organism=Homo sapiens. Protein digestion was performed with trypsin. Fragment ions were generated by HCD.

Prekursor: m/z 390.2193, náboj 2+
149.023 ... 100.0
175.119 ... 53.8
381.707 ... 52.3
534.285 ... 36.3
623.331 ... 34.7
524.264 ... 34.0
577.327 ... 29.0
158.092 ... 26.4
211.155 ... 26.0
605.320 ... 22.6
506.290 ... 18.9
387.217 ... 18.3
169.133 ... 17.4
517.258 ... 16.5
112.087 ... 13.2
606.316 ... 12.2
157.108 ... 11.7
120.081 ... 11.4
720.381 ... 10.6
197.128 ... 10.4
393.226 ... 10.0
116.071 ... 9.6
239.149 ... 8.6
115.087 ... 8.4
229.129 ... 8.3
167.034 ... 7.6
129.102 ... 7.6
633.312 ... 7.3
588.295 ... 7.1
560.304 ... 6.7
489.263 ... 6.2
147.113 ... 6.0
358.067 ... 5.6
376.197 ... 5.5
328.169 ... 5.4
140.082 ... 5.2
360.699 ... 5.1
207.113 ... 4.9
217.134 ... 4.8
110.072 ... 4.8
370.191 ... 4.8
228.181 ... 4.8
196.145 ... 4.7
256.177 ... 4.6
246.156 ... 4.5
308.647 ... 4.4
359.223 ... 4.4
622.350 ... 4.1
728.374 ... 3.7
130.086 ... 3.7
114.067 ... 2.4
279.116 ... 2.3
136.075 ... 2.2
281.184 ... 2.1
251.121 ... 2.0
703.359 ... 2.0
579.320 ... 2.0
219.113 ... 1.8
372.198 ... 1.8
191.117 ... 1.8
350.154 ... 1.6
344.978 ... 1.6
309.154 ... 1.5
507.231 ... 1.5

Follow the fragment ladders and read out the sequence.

With m/z 390.2193 and charge 2+, the precursor has a neutral mass of 778.424 Da.

We read the y series from the C-terminus, starting from water plus a proton (19.018):
y1 175.119: +156.101 = R
y2 246.156: +71.037 = A
y3 393.226: +147.070 = F
y4 524.264: +131.038 = M
y5 623.331: +99.067 = V
Spacing between the final y ion and MH+: 156.10 = R

b fragments, read from the N-terminus, starting with one proton (1.007):
b2 256.177: +255.170 = a gap that fits R + V (order open)
b3 387.217: +131.040 = M
b4 534.285: +147.068 = F
b5 605.320: +71.035 = A
Spacing between the final b ion and MH+ minus water: 156.10 = R

With a calculated mass of 778.427 Da, RVMFAR is the matched peptide.

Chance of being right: 0.99
Assigned peaks:
ion	m/z
Imm-R-17	112.087
Imm-F	120.081
y(1)-18	157.108
y(1)-17	158.092
y(1)	175.119
int(FA-28)	191.117
int(FA)	219.113
a(2)	228.181
y(2)-17	229.129
b(2)-17	239.149
y(2)	246.156
int(MF-28)	251.121
b(2)	256.177
int(MF)	279.116
int(MFA)	350.154
a(3)	359.223
b(3)-17	370.191
y(3)-17	376.197
p-17^2	381.707
b(3)	387.217
y(3)	393.226
a(4)	506.290
b(4)-17	517.258
y(4)	524.264
b(4)	534.285
a(5)	577.327
b(5)-17	588.295
b(5)	605.320
y(5)	623.331